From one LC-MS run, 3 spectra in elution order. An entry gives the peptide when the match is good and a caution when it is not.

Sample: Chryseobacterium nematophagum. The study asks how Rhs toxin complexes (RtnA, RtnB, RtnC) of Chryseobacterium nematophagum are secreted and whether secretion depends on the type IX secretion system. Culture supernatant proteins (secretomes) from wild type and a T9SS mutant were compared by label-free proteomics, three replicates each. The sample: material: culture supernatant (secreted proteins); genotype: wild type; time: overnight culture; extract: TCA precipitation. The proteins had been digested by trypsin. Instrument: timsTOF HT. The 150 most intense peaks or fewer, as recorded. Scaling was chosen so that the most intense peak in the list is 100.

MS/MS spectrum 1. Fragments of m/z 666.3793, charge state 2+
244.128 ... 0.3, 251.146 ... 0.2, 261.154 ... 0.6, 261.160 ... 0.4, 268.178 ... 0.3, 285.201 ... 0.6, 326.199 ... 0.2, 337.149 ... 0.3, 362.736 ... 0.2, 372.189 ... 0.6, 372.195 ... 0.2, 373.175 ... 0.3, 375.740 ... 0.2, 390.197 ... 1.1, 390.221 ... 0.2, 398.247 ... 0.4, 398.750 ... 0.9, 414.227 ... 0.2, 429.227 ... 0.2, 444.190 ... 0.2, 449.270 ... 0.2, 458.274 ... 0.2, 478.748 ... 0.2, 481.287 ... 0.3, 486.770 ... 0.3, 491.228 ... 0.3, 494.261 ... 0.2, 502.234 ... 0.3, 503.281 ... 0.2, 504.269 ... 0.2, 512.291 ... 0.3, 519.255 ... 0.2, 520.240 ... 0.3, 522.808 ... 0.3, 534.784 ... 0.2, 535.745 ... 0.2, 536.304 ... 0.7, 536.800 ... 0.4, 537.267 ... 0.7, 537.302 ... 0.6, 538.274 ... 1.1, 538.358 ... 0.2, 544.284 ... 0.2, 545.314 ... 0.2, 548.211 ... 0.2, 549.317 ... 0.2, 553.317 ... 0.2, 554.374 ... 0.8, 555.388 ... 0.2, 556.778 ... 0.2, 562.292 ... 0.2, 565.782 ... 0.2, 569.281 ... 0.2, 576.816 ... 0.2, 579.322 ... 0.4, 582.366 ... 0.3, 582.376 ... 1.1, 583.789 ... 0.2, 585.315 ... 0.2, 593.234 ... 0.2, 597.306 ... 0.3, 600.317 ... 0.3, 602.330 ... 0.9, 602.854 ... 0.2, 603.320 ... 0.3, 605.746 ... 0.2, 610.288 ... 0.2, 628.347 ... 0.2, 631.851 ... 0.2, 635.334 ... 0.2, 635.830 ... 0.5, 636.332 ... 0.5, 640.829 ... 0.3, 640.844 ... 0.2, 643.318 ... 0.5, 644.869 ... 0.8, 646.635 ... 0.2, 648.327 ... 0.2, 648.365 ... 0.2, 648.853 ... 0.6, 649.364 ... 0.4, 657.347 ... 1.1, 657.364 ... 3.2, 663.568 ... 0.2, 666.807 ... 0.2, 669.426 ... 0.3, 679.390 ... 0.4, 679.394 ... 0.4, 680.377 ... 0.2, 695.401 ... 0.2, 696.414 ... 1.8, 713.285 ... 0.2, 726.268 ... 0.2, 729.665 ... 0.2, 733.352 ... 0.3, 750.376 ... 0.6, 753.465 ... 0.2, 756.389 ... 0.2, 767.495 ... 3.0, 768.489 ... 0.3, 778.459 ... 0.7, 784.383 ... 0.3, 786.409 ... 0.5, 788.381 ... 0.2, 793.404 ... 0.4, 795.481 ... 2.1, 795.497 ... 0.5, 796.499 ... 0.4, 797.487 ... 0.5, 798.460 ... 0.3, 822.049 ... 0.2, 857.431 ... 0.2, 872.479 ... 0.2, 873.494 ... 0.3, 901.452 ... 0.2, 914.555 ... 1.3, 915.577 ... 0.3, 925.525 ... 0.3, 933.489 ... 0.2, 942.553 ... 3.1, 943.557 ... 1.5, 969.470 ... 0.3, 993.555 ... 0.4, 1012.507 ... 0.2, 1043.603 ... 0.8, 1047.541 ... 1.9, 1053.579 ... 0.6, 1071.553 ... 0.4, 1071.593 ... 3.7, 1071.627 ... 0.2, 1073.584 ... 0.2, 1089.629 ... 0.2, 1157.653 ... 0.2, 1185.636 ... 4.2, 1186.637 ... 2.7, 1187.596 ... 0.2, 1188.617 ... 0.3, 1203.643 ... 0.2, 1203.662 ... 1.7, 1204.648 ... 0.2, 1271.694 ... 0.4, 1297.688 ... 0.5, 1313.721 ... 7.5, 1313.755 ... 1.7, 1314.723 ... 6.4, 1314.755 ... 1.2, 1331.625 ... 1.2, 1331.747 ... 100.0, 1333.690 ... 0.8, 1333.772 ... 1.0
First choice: KRPTVNVFENK (firm, 99%)
Precursor mass error: +6.2 ppm
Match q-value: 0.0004
Measured neutral mass: 1330.744 Da
Termini: one end was not made by the enzyme
Assignments: 244.128 -> y2-NH3 | 261.154 -> y2 | 268.178 -> b2-NH3 | 285.201 -> b2 | 372.189 -> y3-H2O | 373.175 -> y3-NH3 | 390.197 -> y3 | 398.247 -> b7++ | 519.255 -> y4-H2O | 520.240 -> y4-NH3 | 536.304 -> b9++ | 537.267 -> y4 | 554.374 -> a5 | 582.376 -> b5 | 602.330 -> y10++ | 657.364 -> precursor-H2O++ | 679.390 -> b6-NH3 | 696.414 -> b6 | 733.352 -> y6-NH3 | 750.376 -> y6 | 778.459 -> b7-NH3 | 795.481 -> b7 | 914.555 -> a8 | 925.525 -> b8-NH3 | 942.553 -> b8 | 943.557 -> b8 iso1 | 1043.603 -> a9 | 1047.541 -> y9 | 1053.579 -> b9-H2O | 1071.593 -> b9 | 1185.636 -> b10 | 1186.637 -> b10 iso1 | 1203.643 -> y10 | 1204.648 -> y10 iso1 | 1331.747 -> precursor

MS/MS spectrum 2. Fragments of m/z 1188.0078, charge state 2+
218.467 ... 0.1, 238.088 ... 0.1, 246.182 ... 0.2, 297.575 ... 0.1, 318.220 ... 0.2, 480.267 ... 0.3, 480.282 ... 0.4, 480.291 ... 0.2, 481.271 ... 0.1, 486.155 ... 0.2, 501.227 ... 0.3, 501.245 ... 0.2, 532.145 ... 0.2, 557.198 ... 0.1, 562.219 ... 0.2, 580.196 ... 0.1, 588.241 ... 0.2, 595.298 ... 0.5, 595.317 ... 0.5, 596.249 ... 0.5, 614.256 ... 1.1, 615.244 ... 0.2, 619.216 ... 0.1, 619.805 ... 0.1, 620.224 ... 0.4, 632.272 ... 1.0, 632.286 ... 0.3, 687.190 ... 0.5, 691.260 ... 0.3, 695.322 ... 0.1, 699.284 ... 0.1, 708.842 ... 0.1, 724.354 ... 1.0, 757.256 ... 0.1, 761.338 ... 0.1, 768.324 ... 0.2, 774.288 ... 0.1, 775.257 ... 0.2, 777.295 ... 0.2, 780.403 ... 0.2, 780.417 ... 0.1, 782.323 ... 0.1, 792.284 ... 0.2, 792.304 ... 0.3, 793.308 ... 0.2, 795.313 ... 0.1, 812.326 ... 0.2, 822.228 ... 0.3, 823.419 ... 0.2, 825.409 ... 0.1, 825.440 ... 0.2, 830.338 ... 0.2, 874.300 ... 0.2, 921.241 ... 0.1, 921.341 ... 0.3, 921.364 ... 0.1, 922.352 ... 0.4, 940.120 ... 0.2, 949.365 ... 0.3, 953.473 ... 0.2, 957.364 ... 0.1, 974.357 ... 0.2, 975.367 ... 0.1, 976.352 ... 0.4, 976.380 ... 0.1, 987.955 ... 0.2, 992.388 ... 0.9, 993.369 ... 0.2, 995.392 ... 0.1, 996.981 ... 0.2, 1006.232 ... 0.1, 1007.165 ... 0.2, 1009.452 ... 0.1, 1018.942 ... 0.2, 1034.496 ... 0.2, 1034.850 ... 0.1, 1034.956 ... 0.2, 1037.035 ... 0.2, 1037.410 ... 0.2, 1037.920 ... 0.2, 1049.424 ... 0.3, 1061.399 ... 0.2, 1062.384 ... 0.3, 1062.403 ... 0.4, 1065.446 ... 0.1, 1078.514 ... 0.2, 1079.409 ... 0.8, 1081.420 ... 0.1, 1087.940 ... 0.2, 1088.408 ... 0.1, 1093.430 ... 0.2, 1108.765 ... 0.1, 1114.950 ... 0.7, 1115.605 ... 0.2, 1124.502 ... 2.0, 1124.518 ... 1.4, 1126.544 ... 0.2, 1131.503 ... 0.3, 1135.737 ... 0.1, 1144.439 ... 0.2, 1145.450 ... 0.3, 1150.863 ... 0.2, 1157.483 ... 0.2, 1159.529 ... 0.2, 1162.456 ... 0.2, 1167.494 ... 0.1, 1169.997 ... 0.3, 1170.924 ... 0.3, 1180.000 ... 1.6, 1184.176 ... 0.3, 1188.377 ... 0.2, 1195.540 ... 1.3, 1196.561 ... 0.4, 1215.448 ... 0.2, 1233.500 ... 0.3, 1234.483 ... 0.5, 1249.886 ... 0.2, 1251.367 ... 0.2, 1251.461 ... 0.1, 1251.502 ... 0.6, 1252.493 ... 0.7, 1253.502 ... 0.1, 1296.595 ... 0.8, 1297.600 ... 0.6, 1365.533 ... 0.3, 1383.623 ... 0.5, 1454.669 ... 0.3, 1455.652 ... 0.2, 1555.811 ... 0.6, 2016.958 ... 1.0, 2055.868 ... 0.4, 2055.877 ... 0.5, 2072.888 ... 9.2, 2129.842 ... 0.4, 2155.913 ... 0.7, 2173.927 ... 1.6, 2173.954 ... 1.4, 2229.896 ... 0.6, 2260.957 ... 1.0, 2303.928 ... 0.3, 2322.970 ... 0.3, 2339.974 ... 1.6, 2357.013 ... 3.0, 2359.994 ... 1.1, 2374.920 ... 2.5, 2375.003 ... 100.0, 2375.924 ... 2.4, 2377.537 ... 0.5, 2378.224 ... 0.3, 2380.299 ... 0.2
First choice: NSTPTMC[Carbamidomethyl]EASTAN[Deamidated]GEVEDYAVK (fair, 75%)
Measured neutral mass: 2374.001 Da
Assignments: 246.182 -> y2 | 480.282 -> y4 | 501.227 -> b5 | 595.317 -> y5 | 614.256 -> b6-H2O | 615.244 -> b6-NH3 | 632.272 -> b6 | 724.354 -> y6 | 774.288 -> b7-H2O | 792.304 -> b7 | 793.308 -> b7 iso1 | 823.419 -> y7 | 921.341 -> b8 | 974.357 -> b9-H2O | 975.367 -> b9-H2O iso1 | 992.388 -> b9 | 1061.399 -> b10-H2O | 1062.384 -> b10-NH3 | 1079.409 -> b10 | 1124.518 -> y10 | 1162.456 -> b11-H2O | 1195.540 -> y11 | 1233.500 -> b12-H2O | 1234.483 -> b12-NH3 | 1251.502 -> b12 | 1296.595 -> y12 | 1297.600 -> y12 iso1 | 1383.623 -> y13 | 1454.669 -> y14 | 2055.868 -> y19-NH3 | 2072.888 -> y19 | 2129.842 -> b20 | 2155.913 -> y20-H2O | 2173.927 -> y20 | 2260.957 -> y21 | 2375.003 -> precursor

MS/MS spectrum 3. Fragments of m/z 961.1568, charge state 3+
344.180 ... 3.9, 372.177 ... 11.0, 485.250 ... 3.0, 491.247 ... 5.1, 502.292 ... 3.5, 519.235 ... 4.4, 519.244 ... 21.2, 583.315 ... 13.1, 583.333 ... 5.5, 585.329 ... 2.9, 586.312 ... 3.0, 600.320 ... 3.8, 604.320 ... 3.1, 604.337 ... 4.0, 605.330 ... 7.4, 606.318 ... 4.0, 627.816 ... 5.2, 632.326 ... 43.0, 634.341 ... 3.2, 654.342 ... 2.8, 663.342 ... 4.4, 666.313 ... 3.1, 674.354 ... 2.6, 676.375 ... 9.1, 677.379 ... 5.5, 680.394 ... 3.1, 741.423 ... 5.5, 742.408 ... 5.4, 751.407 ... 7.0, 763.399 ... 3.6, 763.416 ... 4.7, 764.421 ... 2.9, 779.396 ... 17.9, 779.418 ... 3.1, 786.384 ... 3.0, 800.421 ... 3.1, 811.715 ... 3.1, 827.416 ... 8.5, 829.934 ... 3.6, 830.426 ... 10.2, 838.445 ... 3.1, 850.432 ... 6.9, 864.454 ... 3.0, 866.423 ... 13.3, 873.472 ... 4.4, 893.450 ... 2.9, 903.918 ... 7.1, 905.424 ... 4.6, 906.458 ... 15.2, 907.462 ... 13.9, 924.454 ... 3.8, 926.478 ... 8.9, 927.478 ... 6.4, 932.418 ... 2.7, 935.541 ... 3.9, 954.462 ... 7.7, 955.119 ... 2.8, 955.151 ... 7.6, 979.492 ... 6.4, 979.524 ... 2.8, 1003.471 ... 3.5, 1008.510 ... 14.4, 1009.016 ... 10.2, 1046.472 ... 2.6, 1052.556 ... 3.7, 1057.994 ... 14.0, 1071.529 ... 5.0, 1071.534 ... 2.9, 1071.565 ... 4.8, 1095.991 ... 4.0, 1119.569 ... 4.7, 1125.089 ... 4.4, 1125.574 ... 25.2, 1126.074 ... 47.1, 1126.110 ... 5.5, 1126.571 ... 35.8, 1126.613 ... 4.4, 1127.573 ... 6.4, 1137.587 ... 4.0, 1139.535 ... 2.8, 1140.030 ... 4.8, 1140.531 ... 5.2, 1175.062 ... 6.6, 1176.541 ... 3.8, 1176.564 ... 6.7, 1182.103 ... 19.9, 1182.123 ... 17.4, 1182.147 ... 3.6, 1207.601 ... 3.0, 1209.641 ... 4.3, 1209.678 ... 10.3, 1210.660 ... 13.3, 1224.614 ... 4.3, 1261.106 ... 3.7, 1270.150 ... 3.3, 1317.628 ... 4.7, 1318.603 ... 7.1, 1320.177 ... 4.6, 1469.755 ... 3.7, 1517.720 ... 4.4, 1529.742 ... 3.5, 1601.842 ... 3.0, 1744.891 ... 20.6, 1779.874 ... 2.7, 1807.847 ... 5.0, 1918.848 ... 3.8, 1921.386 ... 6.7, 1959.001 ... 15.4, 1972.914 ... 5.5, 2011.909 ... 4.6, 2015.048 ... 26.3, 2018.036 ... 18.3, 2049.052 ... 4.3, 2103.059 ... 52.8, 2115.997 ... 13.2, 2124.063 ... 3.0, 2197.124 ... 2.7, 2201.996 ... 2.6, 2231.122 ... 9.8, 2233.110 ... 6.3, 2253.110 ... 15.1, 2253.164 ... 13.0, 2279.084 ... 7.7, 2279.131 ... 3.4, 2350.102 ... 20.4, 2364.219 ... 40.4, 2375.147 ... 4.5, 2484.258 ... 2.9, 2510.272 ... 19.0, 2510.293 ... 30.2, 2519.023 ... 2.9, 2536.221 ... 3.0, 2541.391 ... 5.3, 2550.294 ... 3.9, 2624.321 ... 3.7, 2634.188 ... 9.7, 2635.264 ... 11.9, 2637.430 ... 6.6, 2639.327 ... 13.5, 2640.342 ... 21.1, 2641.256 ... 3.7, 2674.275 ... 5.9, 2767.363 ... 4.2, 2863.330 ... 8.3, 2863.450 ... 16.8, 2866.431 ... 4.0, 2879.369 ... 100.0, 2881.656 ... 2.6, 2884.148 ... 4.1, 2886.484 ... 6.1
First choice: LEEFIFSGTISGIYDPNGKAPVNIN[Deamidated]GK (fair, 65%); or LEEFIFSGTISGIYDPNGKAPVN[Deamidated]INGK (speculative, 15%); or LEEFIFSGTISGIYDPN[Deamidated]GKAPVNINGK (speculative, 5%)
Measured neutral mass: 2880.449 Da
Assignments, assuming the first: 344.180 -> a3 | 372.177 -> b3 | 491.247 -> a4 | 519.244 -> b4 | 604.337 -> a5 | 605.330 -> y12++ | 632.326 -> b5 | 654.342 -> y13-NH3++ | 742.408 -> y7 | 779.396 -> b6 | 866.423 -> b7 | 905.424 -> b8-H2O | 955.151 -> precursor-H2O+++ | 1008.510 -> y20++ | 1009.016 -> y20++ iso1 | 1119.569 -> b10-H2O | 1125.574 -> y22++ | 1126.074 -> y22++ iso1 | 1126.571 -> y22++ iso2 | 1137.587 -> b10 | 1182.123 -> y23++ | 1209.641 -> y12 | 1224.614 -> b11 | 1320.177 -> y25++ | 1469.755 -> y14-H2O | 1744.891 -> y17 | 1959.001 -> y19 | 2103.059 -> y21 | 2233.110 -> y22-NH3 | 2510.293 -> y24 | 2639.327 -> y25 | 2640.342 -> y25 iso1